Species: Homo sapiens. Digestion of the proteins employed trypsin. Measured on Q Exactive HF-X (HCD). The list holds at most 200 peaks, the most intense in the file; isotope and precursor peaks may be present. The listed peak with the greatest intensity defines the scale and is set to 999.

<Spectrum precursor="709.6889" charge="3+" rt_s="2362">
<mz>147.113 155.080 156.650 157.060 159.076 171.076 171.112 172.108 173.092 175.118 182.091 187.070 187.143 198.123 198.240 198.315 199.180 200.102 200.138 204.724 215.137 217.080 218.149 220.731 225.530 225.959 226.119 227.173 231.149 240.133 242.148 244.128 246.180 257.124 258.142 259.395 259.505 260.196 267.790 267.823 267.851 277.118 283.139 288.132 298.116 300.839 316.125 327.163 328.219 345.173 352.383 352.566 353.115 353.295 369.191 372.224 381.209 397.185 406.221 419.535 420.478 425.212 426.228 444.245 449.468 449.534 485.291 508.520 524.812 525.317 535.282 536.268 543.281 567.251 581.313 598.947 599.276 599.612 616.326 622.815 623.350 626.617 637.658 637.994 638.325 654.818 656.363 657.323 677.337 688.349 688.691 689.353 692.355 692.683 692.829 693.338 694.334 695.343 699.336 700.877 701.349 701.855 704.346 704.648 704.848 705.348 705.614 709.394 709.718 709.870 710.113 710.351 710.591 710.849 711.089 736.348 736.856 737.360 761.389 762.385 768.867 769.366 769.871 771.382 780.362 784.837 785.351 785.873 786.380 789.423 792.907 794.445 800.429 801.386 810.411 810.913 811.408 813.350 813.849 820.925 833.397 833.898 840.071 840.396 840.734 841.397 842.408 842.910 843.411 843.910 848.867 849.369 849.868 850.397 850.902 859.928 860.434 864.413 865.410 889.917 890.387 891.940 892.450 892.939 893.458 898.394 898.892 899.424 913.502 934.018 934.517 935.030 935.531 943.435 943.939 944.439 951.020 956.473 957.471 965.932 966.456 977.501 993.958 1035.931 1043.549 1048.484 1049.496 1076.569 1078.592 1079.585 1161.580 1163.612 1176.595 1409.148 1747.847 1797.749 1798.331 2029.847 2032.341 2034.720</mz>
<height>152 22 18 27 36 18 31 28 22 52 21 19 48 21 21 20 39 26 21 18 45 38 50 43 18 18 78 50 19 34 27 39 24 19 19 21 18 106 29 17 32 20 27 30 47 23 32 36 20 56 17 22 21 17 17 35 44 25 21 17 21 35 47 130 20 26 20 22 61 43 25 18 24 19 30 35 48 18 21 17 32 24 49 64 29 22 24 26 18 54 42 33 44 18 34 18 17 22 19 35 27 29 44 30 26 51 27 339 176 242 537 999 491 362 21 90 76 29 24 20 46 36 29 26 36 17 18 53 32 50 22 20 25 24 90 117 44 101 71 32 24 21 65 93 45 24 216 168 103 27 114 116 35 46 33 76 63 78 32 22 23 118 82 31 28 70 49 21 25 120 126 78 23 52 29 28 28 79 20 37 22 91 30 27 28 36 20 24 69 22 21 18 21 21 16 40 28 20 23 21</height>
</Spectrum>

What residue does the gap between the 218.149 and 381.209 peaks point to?
The gap comes to 163.060. The residue that fits is tyrosine (Y), residue mass 163.063.

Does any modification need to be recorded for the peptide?
Yes, report oxidation on M8.

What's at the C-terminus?
Lysine (K).

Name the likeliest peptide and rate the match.
TDKVFEVM[Oxidation]LATDRSHYAK [99%]

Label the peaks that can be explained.
147.113 (y1), 173.092 (b3++), 200.138 (y2-H2O), 217.080 (b2), 218.149 (y2), 327.163 (b3-H2O), 345.173 (b3), 381.209 (y3), 426.228 (b4-H2O), 444.245 (b4), 581.313 (y10++), 622.815 (y11-CH4SO++), 637.658 (y16+++), 637.994 (y16+++ 13C), 638.325 (y16+++ 13C2), 654.818 (y11++), 688.349 (p-CH4SO+++), 695.343 (y12-H2O++), 704.346 (y12++), 704.848 (y12++ 13C), 761.389 (y6), 768.867 (y13++), 769.366 (y13++ 13C), 769.871 (y13++ 13C2), 810.411 (y14-CH4SO++), 810.913 (y14-CH4SO++ 13C), 811.408 (y14-CH4SO++ 13C2), 833.397 (y14-H2O++), 833.898 (y14-H2O++ 13C), 842.408 (y14++), 842.910 (y14++ 13C), 843.411 (y14++ 13C2), 843.910 (y14++ 13C3), 891.940 (y15++), 966.456 (b8), 1161.580 (y10)